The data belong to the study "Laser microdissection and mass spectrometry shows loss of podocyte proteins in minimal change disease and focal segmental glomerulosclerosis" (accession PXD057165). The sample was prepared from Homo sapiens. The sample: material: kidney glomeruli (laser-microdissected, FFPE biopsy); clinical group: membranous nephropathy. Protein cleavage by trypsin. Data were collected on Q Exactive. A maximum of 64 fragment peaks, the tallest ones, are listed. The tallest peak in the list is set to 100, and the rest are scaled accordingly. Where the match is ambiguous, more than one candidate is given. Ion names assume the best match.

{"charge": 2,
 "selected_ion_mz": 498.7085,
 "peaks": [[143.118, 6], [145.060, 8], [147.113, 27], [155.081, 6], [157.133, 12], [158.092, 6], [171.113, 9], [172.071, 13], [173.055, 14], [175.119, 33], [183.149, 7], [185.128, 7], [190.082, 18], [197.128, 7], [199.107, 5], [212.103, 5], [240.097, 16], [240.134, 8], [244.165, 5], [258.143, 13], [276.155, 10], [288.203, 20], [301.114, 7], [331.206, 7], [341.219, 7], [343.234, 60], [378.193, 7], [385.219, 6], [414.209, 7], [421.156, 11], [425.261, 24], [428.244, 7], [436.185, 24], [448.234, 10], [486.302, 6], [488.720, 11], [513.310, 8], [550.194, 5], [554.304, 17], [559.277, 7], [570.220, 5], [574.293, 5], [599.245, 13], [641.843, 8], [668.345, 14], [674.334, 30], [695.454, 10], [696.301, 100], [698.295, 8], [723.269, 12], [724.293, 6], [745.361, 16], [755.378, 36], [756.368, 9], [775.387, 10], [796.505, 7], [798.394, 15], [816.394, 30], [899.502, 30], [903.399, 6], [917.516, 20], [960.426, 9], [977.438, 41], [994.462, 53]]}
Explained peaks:
| m/z | ion |
|---|---|
| 145.060 | a2 |
| 147.113 | y1 |
| 173.055 | b2 |
| 258.143 | y2-H2O |
| 276.155 | y2 |
| 301.114 | b3 |
| 421.156 | PYC[+57.0215] internal |
| 436.185 | y3 |
| 550.194 | PYC[+57.0215]E internal |
| 599.245 | y4 |
| 696.301 | y5 |
Candidate peptides: {"DGQPYC[+57.0215]EK": 0.99}
PTMs: carbamidomethylation on C6
Precursor mass error: +0.6 ppm
Backbone bonds with an ion: 6 of 7
From protein: Paxillin (PXN, P49023)
Position in protein: 400-407
Protein's organism: Homo sapiens
Neutral mass: 995.402 Da
Order not fixed by the main ion series: D1-G2